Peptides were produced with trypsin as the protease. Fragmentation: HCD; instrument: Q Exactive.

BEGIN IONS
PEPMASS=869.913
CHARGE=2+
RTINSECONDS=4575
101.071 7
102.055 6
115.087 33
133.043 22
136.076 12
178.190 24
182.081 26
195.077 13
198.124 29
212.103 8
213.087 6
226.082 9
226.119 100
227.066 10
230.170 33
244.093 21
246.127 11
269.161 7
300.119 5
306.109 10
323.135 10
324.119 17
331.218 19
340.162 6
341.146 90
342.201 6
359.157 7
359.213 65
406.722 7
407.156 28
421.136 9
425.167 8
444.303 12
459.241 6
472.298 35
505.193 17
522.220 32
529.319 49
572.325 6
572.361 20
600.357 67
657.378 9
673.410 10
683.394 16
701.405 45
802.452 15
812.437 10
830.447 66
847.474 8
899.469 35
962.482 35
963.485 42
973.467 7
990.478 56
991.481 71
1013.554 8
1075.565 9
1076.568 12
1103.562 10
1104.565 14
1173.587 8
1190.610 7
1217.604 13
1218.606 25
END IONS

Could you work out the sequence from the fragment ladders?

The precursor at m/z 869.913, charge 2+, has a neutral mass of 1737.811 Da.

y ladder, read from the C-terminal end, beginning with water plus a proton (19.018):
y1 182.081: +163.063 = Y
y3 425.167: +243.086 = a gap consistent with D + Q, or E + N, or G + W
y4 522.220: +97.053 = P
Remaining mass between the last y ion and MH+: 1216.60 = an unread stretch

From a start of one proton (1.007), the b ions read from the N-terminal end:
b1 359.213: +358.206 = E with the terminal +229.16
b2 472.298: +113.085 = L/I
b3 529.319: +57.021 = G
b4 600.357: +71.038 = A
b5 701.405: +101.048 = T
b6 830.447: +129.042 = E
b7 990.478: +160.031 = C(+57.02)
b8 1103.562: +113.084 = L/I
b9 1217.604: +114.042 = N

So far the sequence reads [TMT6plex]-ELGATEC[Carbamidomethyl]LNP[243.086]Y, with masses in place of the unread parts. L is written for L/I.

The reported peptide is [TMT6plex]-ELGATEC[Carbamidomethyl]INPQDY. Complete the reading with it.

QD weighs 243.086, for the gap of 243.086.
Its calculated mass is 1737.808 Da, and the precursor gives 1737.811.

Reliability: 0.99
Peak annotations:
PQ internal	226.12
PQD internal	341.15
b_4	600.36
b_6	830.45
b_1	359.21
b_7	990.48
b_3	529.32
b_5	701.41
a_7 M+1	963.49
b_2	472.30
a_7	962.48
whole tag	230.17
y_4	522.22
PQ-28 internal	198.12
y_3-18	407.16
y_1	182.08
immonium C(cam)	133.04
QD internal	244.09
a_4	572.36
a_1	331.22
y_4-17	505.19
b_5-18	683.39
a_6	802.45
b_8 M+1	1104.57
b_9	1217.60
immonium Y	136.08
a_2	444.30
a_8 M+1	1076.57
b_6-18	812.44
b_8	1103.56
a_5	673.41
a_8	1075.57
NP internal	212.10
y_3	425.17
GATE internal	359.16
immonium Q	101.07
NPQ internal	340.16
immonium E	102.06